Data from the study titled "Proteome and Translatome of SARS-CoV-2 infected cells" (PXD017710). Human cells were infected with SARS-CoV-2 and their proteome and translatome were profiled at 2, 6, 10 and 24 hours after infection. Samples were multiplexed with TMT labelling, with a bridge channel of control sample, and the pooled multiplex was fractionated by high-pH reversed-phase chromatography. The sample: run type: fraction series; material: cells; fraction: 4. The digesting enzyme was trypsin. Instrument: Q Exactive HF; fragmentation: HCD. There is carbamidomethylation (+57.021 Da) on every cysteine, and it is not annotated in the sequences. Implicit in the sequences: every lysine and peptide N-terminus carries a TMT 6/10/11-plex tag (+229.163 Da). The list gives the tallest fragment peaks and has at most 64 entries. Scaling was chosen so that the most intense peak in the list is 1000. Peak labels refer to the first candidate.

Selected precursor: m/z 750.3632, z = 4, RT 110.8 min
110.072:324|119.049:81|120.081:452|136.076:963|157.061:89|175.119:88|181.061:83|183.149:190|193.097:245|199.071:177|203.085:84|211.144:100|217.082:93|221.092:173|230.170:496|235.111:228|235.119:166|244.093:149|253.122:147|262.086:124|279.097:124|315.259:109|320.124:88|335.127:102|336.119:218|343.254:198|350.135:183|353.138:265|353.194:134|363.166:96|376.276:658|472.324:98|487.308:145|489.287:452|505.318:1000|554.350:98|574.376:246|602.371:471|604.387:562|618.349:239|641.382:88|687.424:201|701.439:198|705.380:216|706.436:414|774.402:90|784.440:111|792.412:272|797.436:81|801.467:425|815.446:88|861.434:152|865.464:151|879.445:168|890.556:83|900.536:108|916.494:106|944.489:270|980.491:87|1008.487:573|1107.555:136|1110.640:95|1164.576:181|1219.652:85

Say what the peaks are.
- y1, 376.276
- y2, 505.318
- y3, 604.387
- y5, 865.464
- b1, 343.254
- b3, 618.349
- b4, 705.380
- b5, 792.412
- b6, 879.445
- b7, 1008.487
- b8, 1107.555
- b9, 1164.576
- y2-18, 487.308
- y4-64, 687.424
- y5-64, 801.467
- y6-64, 900.536
- y9-64, 1219.652
- b3-64, 554.350
- b4-64, 641.382
- b5-18, 774.402
- b6-64, 815.446
- b6-18, 861.434
- b7-64, 944.489
- a1, 315.259
- a7, 980.491
- int(GY-28), 193.097
- int(SE-18), 199.071
- int(AM), 203.085
- int(SE), 217.082
- int(GY), 221.092
- int(AGD), 244.093
- int(NM(ox)), 262.086
- int(YD), 279.097
- int(GDF), 320.124
- int(GYD), 336.119
- int(YDA), 350.135
- F immonium, 120.081
- Y immonium, 136.076
- cleaved tag, 230.170

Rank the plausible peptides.
IM(ox)QSSSEVGYDAMAGDFVNM(ox)VEK [very high, 98%]

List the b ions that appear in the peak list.
b1, b3, b4, b5, b6, b7, b8 and b9.

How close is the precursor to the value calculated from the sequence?
Theoretical m/z 750.3617; mass error +2.0 ppm.

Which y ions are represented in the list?
y1, y2, y3 and y5.